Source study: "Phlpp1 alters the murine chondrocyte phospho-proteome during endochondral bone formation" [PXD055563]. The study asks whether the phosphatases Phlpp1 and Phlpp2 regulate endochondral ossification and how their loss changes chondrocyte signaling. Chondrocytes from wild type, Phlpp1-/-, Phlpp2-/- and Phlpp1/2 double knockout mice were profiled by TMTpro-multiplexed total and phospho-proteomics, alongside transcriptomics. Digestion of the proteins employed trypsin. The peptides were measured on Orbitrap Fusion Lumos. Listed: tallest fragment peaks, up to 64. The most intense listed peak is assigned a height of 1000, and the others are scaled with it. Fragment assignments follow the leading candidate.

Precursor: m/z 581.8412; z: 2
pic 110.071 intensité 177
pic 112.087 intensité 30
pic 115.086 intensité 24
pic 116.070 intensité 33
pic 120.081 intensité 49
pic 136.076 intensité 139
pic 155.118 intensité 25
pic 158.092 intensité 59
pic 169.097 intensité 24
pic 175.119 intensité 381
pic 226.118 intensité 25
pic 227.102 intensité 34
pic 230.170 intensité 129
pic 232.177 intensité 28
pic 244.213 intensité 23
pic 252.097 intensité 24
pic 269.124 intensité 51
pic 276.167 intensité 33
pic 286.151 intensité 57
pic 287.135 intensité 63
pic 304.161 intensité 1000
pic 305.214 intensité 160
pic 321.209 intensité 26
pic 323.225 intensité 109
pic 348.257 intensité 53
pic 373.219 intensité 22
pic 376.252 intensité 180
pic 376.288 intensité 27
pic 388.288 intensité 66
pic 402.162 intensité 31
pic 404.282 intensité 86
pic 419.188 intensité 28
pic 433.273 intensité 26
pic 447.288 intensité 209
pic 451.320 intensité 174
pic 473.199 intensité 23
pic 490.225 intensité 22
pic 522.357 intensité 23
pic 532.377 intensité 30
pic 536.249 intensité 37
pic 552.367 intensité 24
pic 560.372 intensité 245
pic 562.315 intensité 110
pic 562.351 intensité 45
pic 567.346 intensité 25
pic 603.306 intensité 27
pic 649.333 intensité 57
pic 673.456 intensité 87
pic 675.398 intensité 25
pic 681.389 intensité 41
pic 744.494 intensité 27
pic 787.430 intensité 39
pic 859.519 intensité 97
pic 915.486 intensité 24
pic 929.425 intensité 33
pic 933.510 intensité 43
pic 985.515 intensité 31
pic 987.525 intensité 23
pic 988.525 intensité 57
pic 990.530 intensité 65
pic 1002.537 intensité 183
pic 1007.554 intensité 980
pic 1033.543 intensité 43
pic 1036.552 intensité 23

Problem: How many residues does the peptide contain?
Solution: The peptide is 8 residues long.

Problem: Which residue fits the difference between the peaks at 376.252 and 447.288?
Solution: Gap: 71.036 | Match: alanine (A) | Residue mass: 71.037

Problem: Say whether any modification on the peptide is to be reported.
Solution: Yes. Modification entry: a TMTpro tag on the N-terminus.

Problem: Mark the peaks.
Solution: 175.119: y1; 304.161: y2; 419.188: y3; 490.225: y4; 603.306: y5; 787.430: y7; 376.252: b1; 447.288: b2; 560.372: b3; 673.456: b4; 744.494: b5; 859.519: b6; 158.092: y1-NH3; 286.151: y2-H2O; 287.135: y2-NH3; 402.162: y3-NH3; 473.199: y4-NH3; 348.257: a1; 532.377: a3; 112.087: immonium R-NH3; 305.214: cleaved tag

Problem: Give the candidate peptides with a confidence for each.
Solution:
1. (tmtpro)-AAIIADER | 99%

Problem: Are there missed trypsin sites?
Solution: No, none.